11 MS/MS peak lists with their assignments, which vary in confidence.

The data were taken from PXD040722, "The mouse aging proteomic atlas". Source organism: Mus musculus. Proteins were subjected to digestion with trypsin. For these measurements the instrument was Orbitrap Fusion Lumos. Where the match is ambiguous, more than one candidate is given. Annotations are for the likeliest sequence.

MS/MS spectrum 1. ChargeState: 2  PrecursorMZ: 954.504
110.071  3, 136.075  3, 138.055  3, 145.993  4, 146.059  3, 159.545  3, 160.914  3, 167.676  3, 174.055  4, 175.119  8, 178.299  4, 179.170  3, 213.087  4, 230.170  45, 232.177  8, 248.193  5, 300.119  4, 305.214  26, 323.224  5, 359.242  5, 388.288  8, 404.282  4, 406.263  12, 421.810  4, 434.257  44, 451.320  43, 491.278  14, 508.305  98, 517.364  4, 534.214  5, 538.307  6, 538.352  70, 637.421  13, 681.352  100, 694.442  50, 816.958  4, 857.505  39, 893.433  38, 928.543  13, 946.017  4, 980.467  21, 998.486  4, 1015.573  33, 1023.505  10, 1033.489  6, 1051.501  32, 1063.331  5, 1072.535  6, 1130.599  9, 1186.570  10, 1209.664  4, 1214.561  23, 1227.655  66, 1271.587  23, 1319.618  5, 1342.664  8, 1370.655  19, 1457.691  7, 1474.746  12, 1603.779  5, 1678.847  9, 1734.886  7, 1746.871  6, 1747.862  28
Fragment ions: 451.320 (y_1), 538.352 (y_2), 637.421 (y_3), 694.442 (y_4), 857.505 (y_5), 928.543 (y_6), 1015.573 (y_7), 1130.599 (y_8), 1227.655 (y_9), 1474.746 (y_11), 434.257 (b_1), 491.278 (b_2), 681.352 (b_3), 893.433 (b_5), 980.467 (b_6), 1051.501 (b_7), 1214.561 (b_8), 1271.587 (b_9), 1370.655 (b_10), 1457.691 (b_11), 1033.489 (b_7-H2O), 406.263 (a_1), 1023.505 (a_7), 1186.570 (a_8), 1342.664 (a_10), 213.087 (internal PD), 300.119 (internal PDS), 136.075 (imm. Y), 305.214 (tag ion)
Hits:
1) [+304.2071]-EGW[+3.9949]PDSAYGVSK[+304.2071] [0.90]

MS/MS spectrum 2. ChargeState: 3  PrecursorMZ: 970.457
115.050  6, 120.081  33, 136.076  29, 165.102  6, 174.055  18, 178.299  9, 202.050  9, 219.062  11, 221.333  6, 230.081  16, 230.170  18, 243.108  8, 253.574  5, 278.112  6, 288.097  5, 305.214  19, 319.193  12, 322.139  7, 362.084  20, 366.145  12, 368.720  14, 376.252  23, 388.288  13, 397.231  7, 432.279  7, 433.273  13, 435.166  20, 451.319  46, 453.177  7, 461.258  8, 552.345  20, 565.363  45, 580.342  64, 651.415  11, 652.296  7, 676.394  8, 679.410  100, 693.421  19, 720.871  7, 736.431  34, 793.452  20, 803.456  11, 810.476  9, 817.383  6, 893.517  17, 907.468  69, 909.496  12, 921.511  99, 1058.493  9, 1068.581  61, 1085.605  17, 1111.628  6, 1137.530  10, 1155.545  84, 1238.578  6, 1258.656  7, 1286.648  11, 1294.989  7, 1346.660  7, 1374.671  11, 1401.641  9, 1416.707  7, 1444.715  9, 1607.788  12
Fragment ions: 451.319 (y_1), 565.363 (y_2), 693.421 (y_3), 909.496 (y_5), 1058.493 (y_6), 1155.545 (y_7), 376.252 (b_1), 433.273 (b_2), 580.342 (b_3), 679.410 (b_4), 736.431 (b_5), 793.452 (b_6), 921.511 (b_7), 1068.581 (b_8), 1286.648 (b_9), 1444.715 (b_11), 1607.788 (b_12), 676.394 (y_3-NH3), 1137.530 (y_7-H2O), 1238.578 (y_8-CH4SO), 1401.641 (y_9-CH4SO), 552.345 (a_3), 651.415 (a_4), 893.517 (a_7), 1258.656 (a_9), 115.050 (internal GG), 243.108 (internal QN), 322.139 (internal SAY), 362.084 (internal PC[+45.9877]D), 366.145 (internal FW[+31.9898]), 435.166 (internal FW[+31.9898]S-H2O), 453.177 (internal FW[+31.9898]S), 120.081 (imm. F), 136.076 (imm. Y), 305.214 (tag ion)
Hits:
1) [+304.2071]-AGFVGGQFW[+31.9898]SAYM[+15.9949]PC[+45.9877]DTQNK[+304.2071] [0.40]

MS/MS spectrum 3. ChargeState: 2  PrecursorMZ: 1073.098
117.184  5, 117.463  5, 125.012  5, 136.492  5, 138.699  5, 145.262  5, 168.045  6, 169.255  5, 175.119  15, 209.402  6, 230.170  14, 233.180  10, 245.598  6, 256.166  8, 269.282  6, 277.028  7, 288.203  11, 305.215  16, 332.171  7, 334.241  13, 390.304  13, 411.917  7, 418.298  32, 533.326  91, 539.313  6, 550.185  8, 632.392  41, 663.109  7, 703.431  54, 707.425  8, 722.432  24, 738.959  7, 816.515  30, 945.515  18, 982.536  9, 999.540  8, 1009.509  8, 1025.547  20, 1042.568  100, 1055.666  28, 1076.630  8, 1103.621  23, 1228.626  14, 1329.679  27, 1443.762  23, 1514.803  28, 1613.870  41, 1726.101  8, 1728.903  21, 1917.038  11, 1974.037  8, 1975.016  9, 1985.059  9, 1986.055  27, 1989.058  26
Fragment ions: 175.119 (y_1), 288.203 (y_2), 945.515 (y_8), 1042.568 (y_9), 1228.626 (y_11), 1329.679 (y_12), 418.298 (b_1), 533.326 (b_2), 632.392 (b_3), 703.431 (b_4), 816.515 (b_5), 1103.621 (b_8), 1025.547 (y_9-NH3), 390.304 (a_1), 305.215 (tag ion)
Hits:
1) [+304.2071]-LDVAITGEPPPTATW[+3.9949]LR [0.80]

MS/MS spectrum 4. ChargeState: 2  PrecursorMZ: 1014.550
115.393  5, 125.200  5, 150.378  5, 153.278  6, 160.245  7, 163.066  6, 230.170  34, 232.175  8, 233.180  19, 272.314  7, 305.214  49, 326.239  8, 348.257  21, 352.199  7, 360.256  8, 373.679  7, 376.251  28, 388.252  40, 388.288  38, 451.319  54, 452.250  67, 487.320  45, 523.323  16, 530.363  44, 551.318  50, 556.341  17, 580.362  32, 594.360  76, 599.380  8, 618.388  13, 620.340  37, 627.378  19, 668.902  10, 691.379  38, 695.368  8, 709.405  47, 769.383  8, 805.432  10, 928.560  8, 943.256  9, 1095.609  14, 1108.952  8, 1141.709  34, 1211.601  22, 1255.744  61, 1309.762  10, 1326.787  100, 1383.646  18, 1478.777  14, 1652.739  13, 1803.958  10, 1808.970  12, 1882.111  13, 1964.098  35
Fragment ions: 451.319 (y_1), 580.362 (y_2), 709.405 (y_3), 1141.709 (y_4), 1255.744 (y_5), 1326.787 (y_6), 452.250 (b_1), 551.318 (b_2), 1309.762 (y_6-NH3), 487.320 (b_2-CH4SO), 523.323 (a_2), 618.388 (internal ANK[+304.2071]), 805.432 (internal NK[+304.2071]EE), 305.214 (tag ion)
Hits:
1) [+304.2071]-M[+15.9949]VC[+45.9877]ANK[+304.2071]EEK[+304.2071] picked at isotope +2 [0.90]

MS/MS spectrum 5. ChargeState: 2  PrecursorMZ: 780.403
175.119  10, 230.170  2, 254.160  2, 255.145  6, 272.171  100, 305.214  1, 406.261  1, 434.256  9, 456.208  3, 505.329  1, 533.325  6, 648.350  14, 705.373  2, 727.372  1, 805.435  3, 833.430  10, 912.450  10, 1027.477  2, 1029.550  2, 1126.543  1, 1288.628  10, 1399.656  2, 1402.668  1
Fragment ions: 175.119 (y_1), 272.171 (y_2), 727.372 (y_7), 912.450 (y_9), 1027.477 (y_10), 1126.543 (y_11), 434.256 (b_1), 533.325 (b_2), 648.350 (b_3), 705.373 (b_4), 833.430 (b_5), 1029.550 (b_7), 1288.628 (b_10), 254.160 (y_2-H2O), 255.145 (y_2-NH3), 406.261 (a_1), 505.329 (a_2), 805.435 (a_5), 456.208 (internal PVGSD), 305.214 (tag ion)
Hits:
1) [+304.2071]-EVN[+0.9840]GQPVGSDPR [0.99]

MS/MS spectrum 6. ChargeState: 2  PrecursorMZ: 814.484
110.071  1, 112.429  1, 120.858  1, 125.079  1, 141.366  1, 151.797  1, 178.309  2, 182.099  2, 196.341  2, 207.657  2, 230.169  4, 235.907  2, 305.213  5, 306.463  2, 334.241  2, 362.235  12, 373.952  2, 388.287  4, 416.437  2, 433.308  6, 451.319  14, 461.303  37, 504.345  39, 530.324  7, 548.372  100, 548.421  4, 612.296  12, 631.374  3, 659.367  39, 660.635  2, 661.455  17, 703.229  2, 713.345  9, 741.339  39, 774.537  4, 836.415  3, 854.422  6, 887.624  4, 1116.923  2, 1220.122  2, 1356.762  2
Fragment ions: 451.319 (y_1), 548.372 (y_2), 661.455 (y_3), 774.537 (y_4), 887.624 (y_5), 362.235 (b_1), 461.303 (b_2), 612.296 (b_3), 741.339 (b_4), 854.422 (b_5), 836.415 (b_5-H2O), 334.241 (a_1), 433.308 (a_2), 713.345 (a_4), 305.213 (tag ion)
Hits:
1) [+304.2071]-GVC[+47.9847]ELLIPK[+304.2071] [0.40]

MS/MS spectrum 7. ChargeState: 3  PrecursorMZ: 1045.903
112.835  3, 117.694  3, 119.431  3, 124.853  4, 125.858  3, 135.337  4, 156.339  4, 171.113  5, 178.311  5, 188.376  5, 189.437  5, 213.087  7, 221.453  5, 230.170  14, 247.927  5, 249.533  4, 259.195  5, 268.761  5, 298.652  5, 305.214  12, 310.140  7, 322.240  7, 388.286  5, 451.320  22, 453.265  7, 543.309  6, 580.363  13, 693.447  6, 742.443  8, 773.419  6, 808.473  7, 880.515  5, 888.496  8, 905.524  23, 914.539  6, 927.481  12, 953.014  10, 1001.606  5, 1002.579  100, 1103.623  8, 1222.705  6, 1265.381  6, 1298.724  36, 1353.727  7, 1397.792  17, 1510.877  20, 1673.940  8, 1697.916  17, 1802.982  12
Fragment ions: 451.320 (y_1), 580.363 (y_2), 693.447 (y_3), 808.473 (y_4), 905.524 (y_5), 453.265 (y_5++), 1002.579 (y_6), 1103.623 (y_7), 1298.724 (b_5), 1397.792 (b_6), 1510.877 (b_7), 1673.940 (b_8), 1802.982 (b_9), 888.496 (y_5-NH3), 543.309 (y_7-H2O++), 213.087 (internal PD), 310.140 (internal PPD), 305.214 (tag ion)
Hits:
1) [+304.2071]-W[+31.9898]LK[+304.2071]DDVLYETETPPDLEK[+304.2071] [0.85]

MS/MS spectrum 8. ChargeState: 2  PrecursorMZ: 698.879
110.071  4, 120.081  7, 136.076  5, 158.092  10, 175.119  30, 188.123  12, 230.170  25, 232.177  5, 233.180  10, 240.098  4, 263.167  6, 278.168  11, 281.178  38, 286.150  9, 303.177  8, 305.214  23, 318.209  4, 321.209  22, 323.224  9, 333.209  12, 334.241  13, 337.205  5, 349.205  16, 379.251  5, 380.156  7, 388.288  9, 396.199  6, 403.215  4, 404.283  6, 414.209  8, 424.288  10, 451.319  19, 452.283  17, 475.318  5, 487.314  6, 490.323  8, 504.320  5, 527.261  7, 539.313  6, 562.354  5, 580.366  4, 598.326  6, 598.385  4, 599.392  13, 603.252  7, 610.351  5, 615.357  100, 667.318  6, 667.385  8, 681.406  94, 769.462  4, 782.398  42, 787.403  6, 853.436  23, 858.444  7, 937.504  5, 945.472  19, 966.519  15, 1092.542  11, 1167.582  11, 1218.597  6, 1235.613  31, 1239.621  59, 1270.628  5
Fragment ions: 175.119 (y_1), 303.177 (y_2), 615.357 (y_5), 787.403 (y_7), 858.444 (y_8), 945.472 (y_9), 452.283 (b_1), 539.313 (b_2), 610.351 (b_3), 782.398 (b_5), 853.436 (b_6), 966.519 (b_7), 158.092 (y_1-NH3), 286.150 (y_2-NH3), 414.209 (y_3-NH3), 598.326 (y_5-NH3), 424.288 (a_1), 120.081 (imm. F), 305.214 (tag ion)
Hits:
1) [+304.2071]-FSAGDALQQR [0.99]

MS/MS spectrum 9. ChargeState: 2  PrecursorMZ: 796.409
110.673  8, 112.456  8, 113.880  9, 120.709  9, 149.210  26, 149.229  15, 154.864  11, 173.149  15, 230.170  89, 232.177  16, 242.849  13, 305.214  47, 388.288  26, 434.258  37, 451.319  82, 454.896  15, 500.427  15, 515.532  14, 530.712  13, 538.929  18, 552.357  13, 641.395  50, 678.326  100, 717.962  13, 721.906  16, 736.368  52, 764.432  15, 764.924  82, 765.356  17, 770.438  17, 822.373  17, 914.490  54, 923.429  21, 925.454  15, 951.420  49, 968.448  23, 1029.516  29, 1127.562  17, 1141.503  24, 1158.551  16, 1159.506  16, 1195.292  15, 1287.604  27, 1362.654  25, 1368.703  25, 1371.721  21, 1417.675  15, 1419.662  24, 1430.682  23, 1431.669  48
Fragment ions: 451.319 (y_1), 641.395 (y_2), 770.438 (y_3), 914.490 (y_5), 1029.516 (y_6), 1158.551 (y_7), 434.258 (b_1), 678.326 (b_3), 765.356 (b_4), 822.373 (b_5), 951.420 (b_6), 1141.503 (b_7), 923.429 (a_6), 305.214 (tag ion)
Hits:
1) [+304.2071]-EEDSGEW[+3.9949]K[+304.2071] [0.90]

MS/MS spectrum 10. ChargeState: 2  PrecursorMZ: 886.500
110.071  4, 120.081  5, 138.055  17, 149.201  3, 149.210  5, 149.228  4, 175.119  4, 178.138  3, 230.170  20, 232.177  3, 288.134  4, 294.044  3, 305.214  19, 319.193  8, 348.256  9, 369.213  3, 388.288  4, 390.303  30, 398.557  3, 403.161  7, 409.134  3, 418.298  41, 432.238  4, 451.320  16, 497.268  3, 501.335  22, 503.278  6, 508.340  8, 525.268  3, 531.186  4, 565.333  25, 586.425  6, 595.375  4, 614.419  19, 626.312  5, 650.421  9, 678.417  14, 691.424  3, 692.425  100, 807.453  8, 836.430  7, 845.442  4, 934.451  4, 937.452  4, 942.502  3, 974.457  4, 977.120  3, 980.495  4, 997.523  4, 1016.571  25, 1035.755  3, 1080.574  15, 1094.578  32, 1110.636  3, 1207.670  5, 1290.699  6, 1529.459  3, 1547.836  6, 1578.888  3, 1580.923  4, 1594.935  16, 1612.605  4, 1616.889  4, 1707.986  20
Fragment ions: 451.320 (y_1), 508.340 (y_2), 595.375 (y_3), 692.425 (y_4), 807.453 (y_5), 997.523 (y_6), 1094.578 (y_7), 1207.670 (y_8), 418.298 (b_1), 565.333 (b_2), 678.417 (b_3), 1080.574 (b_6), 980.495 (y_6-NH3), 1290.699 (y_9-CH4SO), 501.335 (b_2-CH4SO), 614.419 (b_3-CH4SO), 1016.571 (b_6-CH4SO), 390.303 (a_1), 650.421 (a_3), 288.134 (internal PW[+3.9949]), 403.161 (internal PW[+3.9949]D), 305.214 (tag ion)
Hits:
1) [+304.2071]-IM[+15.9949]LPW[+3.9949]DPSGK[+304.2071] [0.90]

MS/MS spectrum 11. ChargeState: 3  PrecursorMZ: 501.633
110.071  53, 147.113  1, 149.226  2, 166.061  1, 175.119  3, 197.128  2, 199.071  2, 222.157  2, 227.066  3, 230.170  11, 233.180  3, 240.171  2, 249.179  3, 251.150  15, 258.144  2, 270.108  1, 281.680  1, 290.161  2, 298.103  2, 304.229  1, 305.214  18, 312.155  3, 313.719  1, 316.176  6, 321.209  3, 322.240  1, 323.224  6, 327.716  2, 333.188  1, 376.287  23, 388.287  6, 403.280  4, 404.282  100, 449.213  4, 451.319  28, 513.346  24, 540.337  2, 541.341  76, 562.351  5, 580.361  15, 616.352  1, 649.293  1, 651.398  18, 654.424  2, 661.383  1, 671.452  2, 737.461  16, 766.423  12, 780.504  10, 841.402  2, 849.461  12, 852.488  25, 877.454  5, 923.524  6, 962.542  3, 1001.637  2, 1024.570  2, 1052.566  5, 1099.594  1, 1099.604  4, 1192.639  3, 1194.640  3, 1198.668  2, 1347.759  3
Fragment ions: 451.319 (y_1), 580.361 (y_2), 651.398 (y_3), 766.423 (y_4), 849.461 (y_5), 962.542 (y_6), 1099.604 (y_7), 404.282 (b_1), 541.341 (b_2), 654.424 (b_3), 327.716 (b_3++), 737.461 (b_4), 852.488 (b_5), 923.524 (b_6), 1052.566 (b_7), 562.351 (y_2-H2O), 281.680 (y_2-H2O++), 376.287 (a_1), 513.346 (a_2), 1024.570 (a_7), 197.128 (internal LT[-18.0106]), 199.071 (internal T[-18.0106]D), 251.150 (internal HL), 270.108 (internal T[-18.0106]DA), 312.155 (internal LT[-18.0106]D), 449.213 (internal HLT[-18.0106]D), 110.071 (imm. H), 305.214 (tag ion)
Hits:
1) [+304.2071]-VHLT[-18.0106]DAEK[+304.2071] [0.75]
2) [+304.2071]-VHLTD[-18.0106]AEK[+304.2071] [0.15]
The peaks do not settle the modification site.